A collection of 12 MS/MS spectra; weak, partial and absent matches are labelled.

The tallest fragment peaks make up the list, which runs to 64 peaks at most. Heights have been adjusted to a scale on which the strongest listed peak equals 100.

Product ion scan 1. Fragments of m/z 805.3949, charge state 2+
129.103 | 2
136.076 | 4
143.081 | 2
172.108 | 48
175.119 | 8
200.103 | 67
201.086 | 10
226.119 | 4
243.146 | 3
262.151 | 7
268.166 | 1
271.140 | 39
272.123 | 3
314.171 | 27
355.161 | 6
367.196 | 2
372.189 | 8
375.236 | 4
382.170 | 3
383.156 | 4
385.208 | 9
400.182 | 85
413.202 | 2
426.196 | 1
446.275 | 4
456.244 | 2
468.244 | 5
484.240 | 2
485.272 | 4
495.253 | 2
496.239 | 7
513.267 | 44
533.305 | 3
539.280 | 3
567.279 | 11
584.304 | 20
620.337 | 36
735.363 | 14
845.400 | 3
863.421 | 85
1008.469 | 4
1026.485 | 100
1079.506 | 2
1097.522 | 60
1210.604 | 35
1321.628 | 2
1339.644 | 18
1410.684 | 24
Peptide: (cam)-AAAELAYGADSSALSR
Match probability: 55%
Alternative assignments: something unlisted - 45%
Neutral mass: 1608.775 Da
Assignments: 175.119: y1+; 262.151: y2+; 375.236: y3+; 446.275: y4+; 533.305: y5+; 620.337: y6+; 735.363: y7+; 863.421: y9+; 1026.485: y10+; 1097.522: y11+; 1210.604: y12+; 1339.644: y13+; 1410.684: y14+; 200.103: b2+; 271.140: b3+; 400.182: b4+; 513.267: b5+; 584.304: b6+; 1008.469: y10-H2O+; 1079.506: y11-H2O+; 1321.628: y13-H2O+; 382.170: b4-H2O+; 495.253: b5-H2O+; 172.108: a2+; 243.146: a3+; 372.189: a4+; 485.272: a5+; 143.081: int. AA; 201.086: int. AE; 272.123: int. AAE; 314.171: int. AEL; 385.208: int. AAEL; 136.076: Y immonium

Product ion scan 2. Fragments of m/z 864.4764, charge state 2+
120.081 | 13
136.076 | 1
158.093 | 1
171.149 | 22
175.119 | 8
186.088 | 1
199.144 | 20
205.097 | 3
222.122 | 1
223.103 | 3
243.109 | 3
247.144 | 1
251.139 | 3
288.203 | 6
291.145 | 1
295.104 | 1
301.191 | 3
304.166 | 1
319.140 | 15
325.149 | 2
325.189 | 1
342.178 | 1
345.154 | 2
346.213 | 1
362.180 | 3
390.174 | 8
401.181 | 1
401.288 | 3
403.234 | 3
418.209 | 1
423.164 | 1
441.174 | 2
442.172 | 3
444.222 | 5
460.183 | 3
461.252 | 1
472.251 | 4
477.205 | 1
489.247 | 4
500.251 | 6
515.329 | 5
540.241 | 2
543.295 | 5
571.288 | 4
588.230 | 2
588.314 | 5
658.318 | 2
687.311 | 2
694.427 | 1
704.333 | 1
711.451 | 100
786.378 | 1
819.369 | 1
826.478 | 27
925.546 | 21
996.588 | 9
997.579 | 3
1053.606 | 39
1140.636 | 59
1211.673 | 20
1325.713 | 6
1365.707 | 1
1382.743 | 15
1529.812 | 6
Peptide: VVFGNASGAVDPVNILR
Match probability: 99%
Error: +0.9 ppm; Bonds covered: 14 of 16; Neutral mass: 1726.938 Da
Assignments: 175.119: y1+; 288.203: y2+; 401.288: y3+; 515.329: y4+; 711.451: y6+; 826.478: y7+; 925.546: y8+; 996.588: y9+; 1053.606: y10+; 1140.636: y11+; 1211.673: y12+; 1325.713: y13+; 1382.743: y14+; 1529.812: y15+; 199.144: b2+; 346.213: b3+; 403.234: b4+; 588.314: b6+; 158.093: y1-NH3+; 694.427: y6-NH3+; 1365.707: y14-NH3+; 500.251: b5-NH3+; 571.288: b6-NH3+; 658.318: b7-NH3+; 786.378: b9-NH3+; 171.149: a2+; 186.088: int. NA; 205.097: int. FG; 243.109: int. GNA; 247.144: int. VF; 304.166: int. VFG; 319.140: int. FGN; 418.209: int. VFGN; 120.081: F immonium

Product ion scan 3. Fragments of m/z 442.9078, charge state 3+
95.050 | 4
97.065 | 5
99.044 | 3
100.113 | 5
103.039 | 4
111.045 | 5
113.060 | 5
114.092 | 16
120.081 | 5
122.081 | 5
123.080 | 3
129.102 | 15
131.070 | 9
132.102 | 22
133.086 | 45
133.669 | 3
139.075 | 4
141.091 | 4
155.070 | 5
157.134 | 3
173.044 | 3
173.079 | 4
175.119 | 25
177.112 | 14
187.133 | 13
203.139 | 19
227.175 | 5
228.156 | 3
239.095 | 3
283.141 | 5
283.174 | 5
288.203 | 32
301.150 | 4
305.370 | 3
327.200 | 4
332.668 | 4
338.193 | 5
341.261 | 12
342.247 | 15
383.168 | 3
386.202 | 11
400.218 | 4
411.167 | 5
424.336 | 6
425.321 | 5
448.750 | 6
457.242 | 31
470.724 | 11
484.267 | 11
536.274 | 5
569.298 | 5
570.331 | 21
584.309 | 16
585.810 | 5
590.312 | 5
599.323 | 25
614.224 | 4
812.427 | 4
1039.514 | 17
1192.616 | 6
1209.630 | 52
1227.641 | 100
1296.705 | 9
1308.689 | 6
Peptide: unknown
Neutral mass: 1325.702 Da

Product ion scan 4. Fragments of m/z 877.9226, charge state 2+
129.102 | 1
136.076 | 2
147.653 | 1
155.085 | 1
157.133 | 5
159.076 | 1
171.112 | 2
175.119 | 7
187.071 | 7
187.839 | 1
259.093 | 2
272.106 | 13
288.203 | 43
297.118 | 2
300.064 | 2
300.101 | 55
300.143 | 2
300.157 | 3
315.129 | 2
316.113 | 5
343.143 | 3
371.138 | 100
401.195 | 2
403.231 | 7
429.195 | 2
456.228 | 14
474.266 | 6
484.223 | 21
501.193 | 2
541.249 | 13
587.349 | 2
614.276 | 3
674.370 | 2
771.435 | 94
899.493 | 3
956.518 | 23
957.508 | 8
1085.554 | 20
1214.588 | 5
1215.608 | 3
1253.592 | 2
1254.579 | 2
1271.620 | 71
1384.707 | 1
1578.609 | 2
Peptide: C(pyrocam)GVAIGEEGQPSLADLR
Match probability: 70%
Alternative assignments: something unlisted - 30%
Neutral mass: 1753.831 Da
Assignments: 175.119: y1+; 288.203: y2+; 403.231: y3+; 474.266: y4+; 587.349: y5+; 771.435: y7+; 899.493: y8+; 956.518: y9+; 1085.554: y10+; 1214.588: y11+; 1271.620: y12+; 1384.707: y13+; 300.101: b3+; 371.138: b4+; 484.223: b5+; 541.249: b6+; 1254.579: y12-NH3+; 272.106: a3+; 343.143: a4+; 456.228: a5+; 159.076: int. GE-CO; 171.112: int. VA; 187.071: int. GE; 259.093: int. EE; 297.118: int. EGQ-H2O; 300.157: int. IGE; 315.129: int. EGQ; 316.113: int. GEE; 429.195: int. IGEE

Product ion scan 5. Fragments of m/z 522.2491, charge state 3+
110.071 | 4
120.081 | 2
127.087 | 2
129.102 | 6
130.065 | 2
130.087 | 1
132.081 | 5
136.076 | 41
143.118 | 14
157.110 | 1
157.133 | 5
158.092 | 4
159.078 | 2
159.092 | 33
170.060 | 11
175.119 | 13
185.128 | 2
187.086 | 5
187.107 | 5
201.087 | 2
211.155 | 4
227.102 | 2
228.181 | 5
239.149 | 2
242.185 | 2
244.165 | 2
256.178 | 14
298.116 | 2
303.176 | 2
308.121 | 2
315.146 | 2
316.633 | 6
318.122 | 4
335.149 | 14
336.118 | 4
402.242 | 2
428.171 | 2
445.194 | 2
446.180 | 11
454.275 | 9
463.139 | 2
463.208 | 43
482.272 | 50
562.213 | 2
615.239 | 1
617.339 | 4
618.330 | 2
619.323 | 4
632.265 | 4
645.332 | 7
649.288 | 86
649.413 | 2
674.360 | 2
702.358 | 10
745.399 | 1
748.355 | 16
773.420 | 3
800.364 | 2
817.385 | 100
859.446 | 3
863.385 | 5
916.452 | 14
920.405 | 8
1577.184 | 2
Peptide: RVPEYGDVWQC(cam)R
Match probability: 99%
Error: +0.1 ppm; Bonds covered: 9 of 11; Neutral mass: 1563.725 Da
Assignments: 175.119: y1+; 335.149: y2+; 463.208: y3+; 649.288: y4+; 748.355: y5+; 863.385: y6+; 920.405: y7+; 256.178: b2+; 482.272: b4+; 645.332: b5+; 702.358: b6+; 817.385: b7+; 916.452: b8+; 157.110: y1-H2O+; 158.092: y1-NH3+; 318.122: y2-NH3+; 446.180: y3-NH3+; 632.265: y4-NH3+; 316.633: y4-NH3++; 239.149: b2-NH3+; 120.081: b2-NH3++; 800.364: b7-NH3+; 228.181: a2+; 454.275: a4+; 617.339: a5+; 674.360: a6+; 227.102: int. PE; 315.146: int. WQ; 336.118: int. YGD; 562.213: int. PEYGD; 136.076: Y immonium; 159.092: W immonium

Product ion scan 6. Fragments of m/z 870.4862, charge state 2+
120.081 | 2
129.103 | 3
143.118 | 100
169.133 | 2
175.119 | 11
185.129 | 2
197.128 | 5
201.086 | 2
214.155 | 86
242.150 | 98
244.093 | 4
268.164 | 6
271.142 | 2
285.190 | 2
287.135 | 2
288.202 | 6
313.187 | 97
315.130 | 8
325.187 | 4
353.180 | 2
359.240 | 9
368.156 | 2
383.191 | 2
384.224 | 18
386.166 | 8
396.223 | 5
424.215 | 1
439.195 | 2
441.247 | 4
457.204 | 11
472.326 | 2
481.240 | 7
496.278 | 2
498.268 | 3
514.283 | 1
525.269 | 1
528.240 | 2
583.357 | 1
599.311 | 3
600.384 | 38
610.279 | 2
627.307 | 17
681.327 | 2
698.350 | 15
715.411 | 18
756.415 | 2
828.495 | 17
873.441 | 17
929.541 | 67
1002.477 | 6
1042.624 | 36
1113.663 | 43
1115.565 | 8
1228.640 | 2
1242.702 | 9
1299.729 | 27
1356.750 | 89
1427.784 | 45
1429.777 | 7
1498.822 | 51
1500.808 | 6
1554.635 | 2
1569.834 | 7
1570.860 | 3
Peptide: (cam)-LAAAGGEAITLDQLALR
Match probability: 60%
Alternative assignments: something unlisted - 40%
Neutral mass: 1738.958 Da
Assignments: 175.119: y1+; 288.202: y2+; 359.240: y3+; 472.326: y4+; 600.384: y5+; 715.411: y6+; 828.495: y7+; 929.541: y8+; 1042.624: y9+; 1113.663: y10+; 1242.702: y11+; 1299.729: y12+; 1356.750: y13+; 1427.784: y14+; 1498.822: y15+; 242.150: b2+; 313.187: b3+; 384.224: b4+; 441.247: b5+; 498.268: b6+; 627.307: b7+; 698.350: b8+; 583.357: y5-NH3+; 143.118: a1+; 214.155: a2+; 285.190: a3+; 599.311: a7+; 185.129: int. AI; 201.086: int. EA; 244.093: int. DQ; 271.142: int. AAAG; 315.130: int. AGGE

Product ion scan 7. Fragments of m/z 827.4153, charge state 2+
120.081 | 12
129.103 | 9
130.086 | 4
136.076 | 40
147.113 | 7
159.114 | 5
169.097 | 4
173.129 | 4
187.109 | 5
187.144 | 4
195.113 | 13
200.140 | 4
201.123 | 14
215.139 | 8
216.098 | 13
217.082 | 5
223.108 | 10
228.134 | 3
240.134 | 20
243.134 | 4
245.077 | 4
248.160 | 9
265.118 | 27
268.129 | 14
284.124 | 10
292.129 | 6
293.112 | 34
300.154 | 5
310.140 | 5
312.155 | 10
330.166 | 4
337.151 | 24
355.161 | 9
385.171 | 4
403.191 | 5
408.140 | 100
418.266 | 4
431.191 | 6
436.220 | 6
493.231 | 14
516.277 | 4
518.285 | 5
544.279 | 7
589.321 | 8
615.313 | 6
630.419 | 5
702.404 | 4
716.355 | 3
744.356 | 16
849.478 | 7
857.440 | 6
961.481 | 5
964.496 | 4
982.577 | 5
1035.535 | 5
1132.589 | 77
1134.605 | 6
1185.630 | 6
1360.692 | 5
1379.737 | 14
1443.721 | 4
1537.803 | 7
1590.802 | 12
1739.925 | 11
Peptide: YEDIPADFLAEIEK selected as M+1
Match probability: 90%
Bonds covered: 10 of 13; Neutral mass: 1652.816 Da (M+1 peak)
Assignments: 147.113: y1+; 518.285: y4+; 589.321: y5+; 702.404: y6+; 849.478: y7+; 964.496: y8+; 1035.535: y9+; 1132.589: y10+; 1360.692: y12+; 293.112: b2+; 408.140: b3+; 129.103: y1-H2O+; 130.086: y1-NH3+; 265.118: a2+; 169.097: int. PA; 215.139: int. EI-CO; 217.082: int. ED-CO; 243.134: int. EI; 245.077: int. ED; 284.124: int. PAD; 431.191: int. PADF; 544.279: int. PADFL; 615.313: int. PADFLA; 120.081: F immonium; 136.076: Y immonium

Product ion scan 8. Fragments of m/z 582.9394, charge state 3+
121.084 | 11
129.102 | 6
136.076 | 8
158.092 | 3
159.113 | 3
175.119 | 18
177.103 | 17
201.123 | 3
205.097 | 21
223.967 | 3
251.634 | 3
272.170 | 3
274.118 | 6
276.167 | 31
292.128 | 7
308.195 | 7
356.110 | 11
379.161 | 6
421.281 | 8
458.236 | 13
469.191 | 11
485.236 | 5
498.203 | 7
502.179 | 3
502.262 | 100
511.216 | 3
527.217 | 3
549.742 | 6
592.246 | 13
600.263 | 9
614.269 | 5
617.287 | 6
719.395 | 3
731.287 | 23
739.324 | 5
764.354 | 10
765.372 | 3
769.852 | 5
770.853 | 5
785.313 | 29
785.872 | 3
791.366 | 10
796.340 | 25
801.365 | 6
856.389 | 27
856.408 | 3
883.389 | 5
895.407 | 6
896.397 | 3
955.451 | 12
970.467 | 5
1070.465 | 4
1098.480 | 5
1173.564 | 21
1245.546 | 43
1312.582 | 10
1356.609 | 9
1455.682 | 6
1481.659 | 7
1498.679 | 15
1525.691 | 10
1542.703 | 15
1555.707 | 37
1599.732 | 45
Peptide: FGSVLENVVFDPETR + a calcium ion in place of two protons (+37.947 Da) (site open)
Match probability: 90%
Neutral mass: 1745.796 Da
Assignments: 175.119: y1+; 276.167: y2+; 502.262: y4+; 251.634: y4++; 617.287: y5+; 764.354: y6+; 1356.609: y11+; 1455.682: y12+; 1542.703: y13+; 1599.732: y14+; 205.097: b2+; 292.128: b3+; 785.313: b7+; 1245.546: b11+; 158.092: y1-NH3+; 485.236: y4-NH3+; 600.263: y5-NH3+; 1525.691: y13-NH3+; 791.366: y14-H2O++; 274.118: b3-H2O+; 177.103: a2+

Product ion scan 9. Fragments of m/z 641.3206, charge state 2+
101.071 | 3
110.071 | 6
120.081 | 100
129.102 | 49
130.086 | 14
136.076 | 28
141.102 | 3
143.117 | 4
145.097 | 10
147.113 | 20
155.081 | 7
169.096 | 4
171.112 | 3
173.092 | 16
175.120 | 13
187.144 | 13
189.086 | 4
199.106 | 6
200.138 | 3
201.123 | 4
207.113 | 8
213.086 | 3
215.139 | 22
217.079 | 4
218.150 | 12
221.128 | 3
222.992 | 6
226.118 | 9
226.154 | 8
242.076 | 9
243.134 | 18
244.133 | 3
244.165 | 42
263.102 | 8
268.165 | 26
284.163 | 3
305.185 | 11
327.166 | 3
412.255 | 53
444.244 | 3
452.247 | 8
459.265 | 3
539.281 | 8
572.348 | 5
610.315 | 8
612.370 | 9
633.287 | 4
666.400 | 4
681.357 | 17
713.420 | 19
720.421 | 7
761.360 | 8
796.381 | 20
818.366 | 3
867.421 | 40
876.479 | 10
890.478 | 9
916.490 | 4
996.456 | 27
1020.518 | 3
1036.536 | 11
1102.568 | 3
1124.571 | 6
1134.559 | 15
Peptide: ATLEADAASFSAK
Match probability: 99%
Error: +1.4 ppm; Bonds covered: 11 of 12; Neutral mass: 1280.627 Da
Assignments: 147.113: y1+; 218.150: y2+; 305.185: y3+; 452.247: y4+; 539.281: y5+; 610.315: y6+; 681.357: y7+; 796.381: y8+; 867.421: y9+; 996.456: y10+; 173.092: b2+; 129.102: y1-H2O+; 130.086: y1-NH3+; 200.138: y2-H2O+; 201.123: y2-NH3+; 155.081: b2-H2O+; 268.165: b3-H2O+; 145.097: a2+; 187.144: int. TL-CO; 215.139: int. TL; 243.134: int. LE; 120.081: F immonium

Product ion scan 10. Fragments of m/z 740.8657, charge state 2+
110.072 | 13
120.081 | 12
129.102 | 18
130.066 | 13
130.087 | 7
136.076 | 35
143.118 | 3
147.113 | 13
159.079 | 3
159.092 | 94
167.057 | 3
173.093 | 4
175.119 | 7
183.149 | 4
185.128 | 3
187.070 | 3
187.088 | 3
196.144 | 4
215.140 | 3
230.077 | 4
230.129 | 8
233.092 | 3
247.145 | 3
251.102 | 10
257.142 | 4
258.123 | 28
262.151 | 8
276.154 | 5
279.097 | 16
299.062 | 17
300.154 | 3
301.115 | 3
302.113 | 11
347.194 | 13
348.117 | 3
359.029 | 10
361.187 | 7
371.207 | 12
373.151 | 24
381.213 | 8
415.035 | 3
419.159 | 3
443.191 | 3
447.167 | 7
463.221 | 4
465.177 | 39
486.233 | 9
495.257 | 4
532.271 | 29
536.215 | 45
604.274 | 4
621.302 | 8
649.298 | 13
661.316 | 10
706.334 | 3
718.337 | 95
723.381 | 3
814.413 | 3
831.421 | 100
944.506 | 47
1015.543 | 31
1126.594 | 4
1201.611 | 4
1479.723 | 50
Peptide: YDWAILGEGQAEK selected as M+1
Match probability: 90%
Bonds covered: 10 of 12; Neutral mass: 1479.717 Da (M+1 peak)
Assignments: 147.113: y1+; 276.154: y2+; 347.194: y3+; 532.271: y5+; 661.316: y6+; 718.337: y7+; 831.421: y8+; 944.506: y9+; 1015.543: y10+; 1201.611: y11+; 279.097: b2+; 465.177: b3+; 536.215: b4+; 649.298: b5+; 129.102: y1-H2O+; 130.087: y1-NH3+; 447.167: b3-H2O+; 251.102: a2+; 621.302: a5+; 185.128: int. AI; 187.070: int. GE; 230.129: int. WA-CO; 258.123: int. WA; 300.154: int. LGE; 302.113: int. DW; 371.207: int. WAI; 373.151: int. DWA; 486.233: int. DWAI; 136.076: Y immonium; 159.092: W immonium

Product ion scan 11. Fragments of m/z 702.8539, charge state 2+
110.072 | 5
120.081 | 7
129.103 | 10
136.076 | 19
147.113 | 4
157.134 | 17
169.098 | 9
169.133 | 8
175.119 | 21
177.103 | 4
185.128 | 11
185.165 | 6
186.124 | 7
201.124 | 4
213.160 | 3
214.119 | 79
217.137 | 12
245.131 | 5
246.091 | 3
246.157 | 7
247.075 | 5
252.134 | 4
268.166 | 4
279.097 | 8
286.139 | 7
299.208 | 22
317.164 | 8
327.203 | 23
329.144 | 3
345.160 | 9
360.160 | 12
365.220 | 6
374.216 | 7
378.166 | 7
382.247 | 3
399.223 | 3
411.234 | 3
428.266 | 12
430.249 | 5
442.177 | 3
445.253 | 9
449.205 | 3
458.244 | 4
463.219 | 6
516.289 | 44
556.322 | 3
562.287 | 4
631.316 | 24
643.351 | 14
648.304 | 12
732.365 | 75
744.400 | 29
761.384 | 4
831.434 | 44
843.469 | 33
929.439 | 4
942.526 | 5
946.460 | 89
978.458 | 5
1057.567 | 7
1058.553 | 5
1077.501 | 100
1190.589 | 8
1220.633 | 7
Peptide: GGVIMDVTDAAQAR selected as M+1
Match probability: 99%
Bonds covered: 11 of 13; Neutral mass: 1403.693 Da (M+1 peak)
Assignments: 175.119: y1+; 246.157: y2+; 374.216: y3+; 445.253: y4+; 516.289: y5+; 631.316: y6+; 732.365: y7+; 831.434: y8+; 946.460: y9+; 1077.501: y10+; 1190.589: y11+; 214.119: b3+; 327.203: b4+; 458.244: b5+; 929.439: y9-NH3+; 186.124: a3+; 299.208: a4+; 430.249: a5+; 185.165: int. VI-CO; 201.124: int. VT; 213.160: int. VI; 217.137: int. IM-CO; 245.131: int. IM; 247.075: int. MD; 360.160: int. IMD

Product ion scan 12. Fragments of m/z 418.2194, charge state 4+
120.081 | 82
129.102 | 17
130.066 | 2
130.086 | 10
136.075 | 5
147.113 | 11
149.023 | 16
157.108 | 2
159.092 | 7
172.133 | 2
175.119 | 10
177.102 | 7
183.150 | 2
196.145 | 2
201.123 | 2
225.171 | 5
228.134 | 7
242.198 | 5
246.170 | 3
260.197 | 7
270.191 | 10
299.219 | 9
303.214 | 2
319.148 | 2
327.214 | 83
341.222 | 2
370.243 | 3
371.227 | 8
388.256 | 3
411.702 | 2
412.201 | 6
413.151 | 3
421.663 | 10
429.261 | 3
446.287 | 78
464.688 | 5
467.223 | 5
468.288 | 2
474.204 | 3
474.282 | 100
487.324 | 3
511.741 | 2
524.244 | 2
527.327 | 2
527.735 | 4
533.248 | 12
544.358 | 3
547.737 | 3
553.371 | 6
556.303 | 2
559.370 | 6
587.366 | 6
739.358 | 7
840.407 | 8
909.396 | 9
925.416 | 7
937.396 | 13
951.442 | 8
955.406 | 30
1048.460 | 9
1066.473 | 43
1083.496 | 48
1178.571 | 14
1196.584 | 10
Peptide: RLGFLNESEVVQLK with a calcium ion in place of two protons (+37.947 Da); the site is not settled
Match probability: 90%
Neutral mass: 1668.848 Da
Assignments: 147.113: y1+; 260.197: y2+; 388.256: y3+; 487.324: y4+; 840.407: y7+; 1083.496: y9+; 1196.584: y10+; 270.191: b2+; 327.214: b3+; 474.282: b4+; 587.366: b5+; 129.102: y1-H2O+; 130.086: y1-NH3+; 370.243: y3-H2O+; 371.227: y3-NH3+; 411.702: y7-H2O++; 412.201: y7-NH3++; 951.442: y8-H2O+; 533.248: y9-H2O++; 1178.571: y10-H2O+; 1066.473: b9-H2O+; 242.198: a2+; 299.219: a3+; 446.287: a4+; 559.370: a5+; 228.134: int. LN; 120.081: F immonium

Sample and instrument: Species sampled: Verticillium dahliae JR2. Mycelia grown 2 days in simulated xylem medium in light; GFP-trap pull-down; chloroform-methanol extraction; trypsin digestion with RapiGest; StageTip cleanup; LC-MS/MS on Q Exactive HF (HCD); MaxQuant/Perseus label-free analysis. Protease used: trypsin. Instrument | Q Exactive HF. The software merged each recognised isotope cluster into one peak at charge 1.